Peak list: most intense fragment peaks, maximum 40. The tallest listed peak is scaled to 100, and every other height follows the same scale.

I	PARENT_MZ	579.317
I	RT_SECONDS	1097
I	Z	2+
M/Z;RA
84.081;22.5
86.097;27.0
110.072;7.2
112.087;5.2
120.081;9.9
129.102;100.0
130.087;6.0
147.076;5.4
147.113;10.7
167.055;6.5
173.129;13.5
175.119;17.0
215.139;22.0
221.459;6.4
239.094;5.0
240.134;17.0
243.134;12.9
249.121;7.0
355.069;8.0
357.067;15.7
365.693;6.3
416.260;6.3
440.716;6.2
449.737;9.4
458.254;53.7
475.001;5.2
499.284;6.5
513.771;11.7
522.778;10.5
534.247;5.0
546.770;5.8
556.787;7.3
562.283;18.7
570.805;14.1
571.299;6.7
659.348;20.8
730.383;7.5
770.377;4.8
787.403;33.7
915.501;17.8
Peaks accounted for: 175.119: y1+; 416.260: y3+; 659.348: y5+; 787.403: y6+; 915.501: y7+; 458.254: y7++; 522.778: y8++; 243.134: b2+; 499.284: b4+; 770.377: y6-NH3+; 449.737: y7-NH3++; 513.771: y8-H2O++; 215.139: a2+; 570.805: prec-NH3++; 84.081: imm. K-NH3; 86.097: imm. L/I; 112.087: imm. R-NH3
Interpretation: LEKQNEQLR
Probability: 0.99
Mods: none | Cleavages seen: 6 of 8 | Neutral mass: 1156.619 Da | Order taken from the database: N5-E6, Q7-L8

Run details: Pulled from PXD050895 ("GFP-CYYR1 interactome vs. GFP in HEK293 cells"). Organism(s): Homo sapiens. The sample: strain: HEK293; material: cell lysate; extract: GFP-Trap affinity pull-down. The protease here was trypsin. For these measurements the instrument was Q Exactive HF-X and fragmentation was done by HCD.